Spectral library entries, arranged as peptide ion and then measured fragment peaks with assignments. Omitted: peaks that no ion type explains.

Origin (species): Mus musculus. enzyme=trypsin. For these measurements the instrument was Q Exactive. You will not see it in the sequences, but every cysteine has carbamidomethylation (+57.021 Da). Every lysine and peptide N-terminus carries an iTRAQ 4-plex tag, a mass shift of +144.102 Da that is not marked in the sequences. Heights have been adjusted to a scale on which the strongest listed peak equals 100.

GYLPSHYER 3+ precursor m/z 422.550
110.071 (100) Imm-H
112.087 (6) Imm-R-NH3
136.076 (29) Imm-Y
145.108 (25) tag ion
158.092 (18) y1-NH3
174.135 (6) a1
175.119 (83) y1
202.130 (32) b1
207.088 (6) int SH-H2O
225.098 (13) int SH
265.118 (12) int YE-CO
273.134 (10) int HY-CO
287.135 (7) y2-NH3
293.113 (7) int YE
301.130 (11) int HY
302.645 (15) y4++
304.161 (13) y2
337.199 (35) a2
365.194 (98) b2
388.161 (5) int SHY
450.199 (7) y3-NH3
450.283 (40) a3
467.225 (56) y3
478.278 (74) b3
587.257 (5) y4-NH3
604.284 (22) y4
644.353 (6) b5-H2O
662.363 (4) b5
673.306 (7) y5-H2O
691.316 (22) y5
788.370 (11) y6
Chance of being right: 99%